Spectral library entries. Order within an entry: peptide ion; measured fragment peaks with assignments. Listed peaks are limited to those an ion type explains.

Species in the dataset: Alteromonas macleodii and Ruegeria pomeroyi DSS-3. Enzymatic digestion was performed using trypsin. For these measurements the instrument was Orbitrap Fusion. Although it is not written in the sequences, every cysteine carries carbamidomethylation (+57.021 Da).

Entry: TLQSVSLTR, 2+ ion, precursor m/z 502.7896
175.119 180 y1
187.144 999 a2
197.128 36 b2-H2O
198.087 54 int(QS-H2O)
215.139 200 b2
216.098 52 int(QS)
242.149 35 int(LQ)
259.140 59 y2-NH3
276.166 81 y2
386.718 237 y7-H2O++
389.250 64 y3
476.282 324 y4
575.351 160 y5
644.372 53 y6-H2O
662.381 553 y6
772.430 94 y7-H2O
773.416 184 y7-NH3
790.440 691 y7
How sure: 0.99